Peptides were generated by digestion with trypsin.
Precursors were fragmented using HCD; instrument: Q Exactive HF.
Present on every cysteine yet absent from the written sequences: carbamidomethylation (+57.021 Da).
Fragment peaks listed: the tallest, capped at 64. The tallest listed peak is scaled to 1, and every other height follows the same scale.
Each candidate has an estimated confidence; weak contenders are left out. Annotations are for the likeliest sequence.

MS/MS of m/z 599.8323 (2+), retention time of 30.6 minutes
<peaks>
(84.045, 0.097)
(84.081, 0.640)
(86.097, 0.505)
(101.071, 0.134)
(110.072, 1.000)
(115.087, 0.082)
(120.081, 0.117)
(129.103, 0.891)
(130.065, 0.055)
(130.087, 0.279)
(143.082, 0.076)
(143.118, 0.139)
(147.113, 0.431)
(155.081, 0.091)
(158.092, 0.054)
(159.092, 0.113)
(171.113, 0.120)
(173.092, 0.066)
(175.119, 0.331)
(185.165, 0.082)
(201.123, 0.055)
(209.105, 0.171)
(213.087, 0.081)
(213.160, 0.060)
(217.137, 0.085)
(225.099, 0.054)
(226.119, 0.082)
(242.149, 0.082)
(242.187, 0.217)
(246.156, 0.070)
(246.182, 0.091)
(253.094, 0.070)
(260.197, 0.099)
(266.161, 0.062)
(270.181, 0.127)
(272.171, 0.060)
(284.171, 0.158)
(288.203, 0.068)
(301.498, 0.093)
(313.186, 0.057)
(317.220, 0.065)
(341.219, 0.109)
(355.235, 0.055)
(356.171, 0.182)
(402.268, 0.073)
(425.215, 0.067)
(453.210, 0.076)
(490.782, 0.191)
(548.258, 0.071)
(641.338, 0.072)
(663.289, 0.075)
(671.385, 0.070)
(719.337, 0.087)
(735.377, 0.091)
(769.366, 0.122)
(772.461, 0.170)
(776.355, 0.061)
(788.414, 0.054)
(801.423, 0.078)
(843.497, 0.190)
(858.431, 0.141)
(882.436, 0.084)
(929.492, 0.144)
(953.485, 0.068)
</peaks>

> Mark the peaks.
147.113 [y1 +K] | 246.182 [y2 +V] | 317.220 [y3 +A] | 772.461 [y8] | 843.497 [y9 +A] | 490.782 [y10^2 +H] | 356.171 [b3 +FAH] | 769.366 [b8] | 953.485 [b10 +LA] | 129.103 [y1-H2O] | 130.087 [y1-NH3] | 84.045 [E-H2O immonium] | 84.081 [K-NH3 immonium] | 86.097 [L/I immonium] | 110.072 [H immonium] | 120.081 [F immonium]

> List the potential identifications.
FAHAGGEVLAVK, probability 0.99

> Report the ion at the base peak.
The identity of the m/z 110.072 peak is H immonium: the immonium ion of histidine.

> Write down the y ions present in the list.
y1, y2, y3, y8, y9 and y10.

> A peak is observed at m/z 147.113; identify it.
m/z 147.113 is y1: the last residue (K), charge 1+.

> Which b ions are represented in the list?
b3, b8 and b10.